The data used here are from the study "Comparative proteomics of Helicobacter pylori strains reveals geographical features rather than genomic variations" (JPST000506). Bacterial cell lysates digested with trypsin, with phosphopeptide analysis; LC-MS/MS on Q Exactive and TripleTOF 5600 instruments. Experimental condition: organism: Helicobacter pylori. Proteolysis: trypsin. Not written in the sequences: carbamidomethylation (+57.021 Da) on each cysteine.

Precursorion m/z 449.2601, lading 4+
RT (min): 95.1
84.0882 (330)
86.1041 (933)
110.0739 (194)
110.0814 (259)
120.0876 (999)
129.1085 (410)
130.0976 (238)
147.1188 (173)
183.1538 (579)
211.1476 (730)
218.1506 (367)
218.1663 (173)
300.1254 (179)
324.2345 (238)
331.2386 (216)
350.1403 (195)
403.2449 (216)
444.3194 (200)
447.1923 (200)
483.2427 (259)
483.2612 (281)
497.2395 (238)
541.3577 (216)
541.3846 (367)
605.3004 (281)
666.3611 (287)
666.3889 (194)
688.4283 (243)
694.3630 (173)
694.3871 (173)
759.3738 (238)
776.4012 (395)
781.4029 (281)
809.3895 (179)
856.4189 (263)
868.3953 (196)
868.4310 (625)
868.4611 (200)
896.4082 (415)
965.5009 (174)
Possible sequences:
  PSDFVRPGHIFPLIAK: 99%
Modifications: none
Monoisotopic mass: 1792.9988 Da
Precursor mass error: +6.9 ppm
Cleavages seen: 9 of 15
Protein match: 3,4-dihydroxy-2-butanone 4-phosphate synthase (ribB, O25484)
Residues: 117-132
Precursor neutral mass: 1793.011 Da
Identified fragments:
84.0882 (330) unknown
86.1041 (933) unknown
110.0739 (194) imm. H
110.0814 (259) unknown
120.0876 (999) unknown
129.1085 (410) unknown
130.0976 (238) unknown
147.1188 (173) unknown
183.1538 (579) unknown
211.1476 (730) unknown
218.1506 (367) y2
218.1663 (173) unknown
300.1254 (179) b3
324.2345 (238) internal-PLI
331.2386 (216) y3
350.1403 (195) internal-SDF
403.2449 (216) internal-FVR
444.3194 (200) y4
447.1923 (200) b4
483.2427 (259) unknown
483.2612 (281) unknown
497.2395 (238) b9++
541.3577 (216) y5
541.3846 (367) unknown
605.3004 (281) unknown
666.3611 (287) unknown
666.3889 (194) unknown
688.4283 (243) y6
694.3630 (173) unknown
694.3871 (173) unknown
759.3738 (238) unknown
776.4012 (395) unknown
781.4029 (281) b7-H2O
809.3895 (179) unknown
856.4189 (263) b8
868.3953 (196) unknown
868.4310 (625) unknown
868.4611 (200) unknown
896.4082 (415) unknown
965.5009 (174) unknown